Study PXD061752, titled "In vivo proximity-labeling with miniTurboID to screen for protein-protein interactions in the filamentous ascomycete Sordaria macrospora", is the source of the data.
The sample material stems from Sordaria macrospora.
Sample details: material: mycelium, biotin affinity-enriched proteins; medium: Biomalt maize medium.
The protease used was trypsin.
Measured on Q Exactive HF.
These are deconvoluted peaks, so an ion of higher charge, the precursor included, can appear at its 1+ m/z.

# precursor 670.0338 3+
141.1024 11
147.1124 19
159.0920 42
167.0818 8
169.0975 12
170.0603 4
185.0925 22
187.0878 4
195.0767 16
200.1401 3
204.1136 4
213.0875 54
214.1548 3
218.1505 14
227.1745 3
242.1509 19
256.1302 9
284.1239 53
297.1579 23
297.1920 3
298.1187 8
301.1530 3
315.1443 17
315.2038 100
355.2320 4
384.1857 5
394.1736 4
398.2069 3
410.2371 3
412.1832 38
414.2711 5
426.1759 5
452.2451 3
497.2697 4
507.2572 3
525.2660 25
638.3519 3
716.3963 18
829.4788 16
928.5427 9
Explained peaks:
- 141.1024: int(PA-CO)
- 147.1124: y1
- 159.0920: imm(W)
- 169.0975: int(PA)
- 185.0925: a2
- 195.0767: b2-H2O
- 200.1401: y2-H2O
- 213.0875: b2
- 214.1548: int(QI-CO)
- 218.1505: y2
- 227.1745: int(IL)
- 242.1509: int(QI)
- 256.1302: a3
- 284.1239: b3
- 297.1579: int(PAQ)
- 297.1920: y3-H2O
- 315.1443: int(QW)
- 315.2038: y3
- 355.2320: int(QIL)
- 384.1857: a4
- 394.1736: b4-H2O
- 410.2371: int(PAQI)
- 412.1832: b4
- 414.2711: y4
- 497.2697: a5
- 507.2572: b5-H2O
- 525.2660: b5
- 638.3519: b6
- 716.3963: y7
- 829.4788: y8
- 928.5427: y9
Ranking: {"(fo)-SPAQILQWQVLSNTVPAK": "fairly confident"}
Calculated monoisotopic mass: 2007.0789 Da; Error: +0.3 ppm; Share of listed intensity explained: 93%; Backbone bonds with an ion: 12 of 17; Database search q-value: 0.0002; Observed mass: 2007.080 Da; Residues whose order the peaks leave open: S1-P2, Q7-Q9, S12-T14